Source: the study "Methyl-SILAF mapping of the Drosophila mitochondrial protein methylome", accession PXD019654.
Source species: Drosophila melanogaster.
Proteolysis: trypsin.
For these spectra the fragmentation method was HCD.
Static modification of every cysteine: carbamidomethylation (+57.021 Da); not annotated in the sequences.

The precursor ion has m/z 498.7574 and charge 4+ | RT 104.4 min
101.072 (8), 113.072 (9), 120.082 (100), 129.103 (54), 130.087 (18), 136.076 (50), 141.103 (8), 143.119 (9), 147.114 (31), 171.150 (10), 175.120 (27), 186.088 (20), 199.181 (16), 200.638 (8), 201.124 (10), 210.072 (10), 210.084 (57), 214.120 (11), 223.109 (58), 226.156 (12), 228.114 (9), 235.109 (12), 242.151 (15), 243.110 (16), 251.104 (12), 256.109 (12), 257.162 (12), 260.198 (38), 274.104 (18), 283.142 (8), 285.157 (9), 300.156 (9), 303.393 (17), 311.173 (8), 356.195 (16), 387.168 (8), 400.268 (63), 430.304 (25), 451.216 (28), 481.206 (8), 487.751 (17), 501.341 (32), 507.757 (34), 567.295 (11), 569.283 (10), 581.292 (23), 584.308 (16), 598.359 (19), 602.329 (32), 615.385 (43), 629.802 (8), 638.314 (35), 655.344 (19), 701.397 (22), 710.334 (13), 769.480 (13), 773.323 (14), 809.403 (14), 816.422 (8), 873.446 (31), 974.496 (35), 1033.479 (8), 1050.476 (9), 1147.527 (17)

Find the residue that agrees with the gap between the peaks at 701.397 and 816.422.
The gap amounts to 115.025; the matching residue is aspartate (D) at residue mass 115.027.

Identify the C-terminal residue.
That is arginine (R).

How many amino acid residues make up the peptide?
Its length is 20 residues.

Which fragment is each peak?
y1 = 175.120, y3 = 400.268, y3++ = 200.638, y5 = 602.329, y6 = 701.397, y7 = 816.422, y8 = 873.446, y9 = 974.496, y9++ = 487.751, y10++ = 569.283, b3 = 186.088, b4 = 285.157, b7 = 584.308, b8 = 655.344, a2 = 101.072, a4 = 257.162, internal GGV = 214.120, internal TGD = 274.104, internal VEA = 300.156, imm Y = 136.076

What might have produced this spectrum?
AGGVVEAAISYTGDVSDPKR, 99%

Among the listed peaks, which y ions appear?
y1, y3, y5, y6, y7, y8, y9 and y10.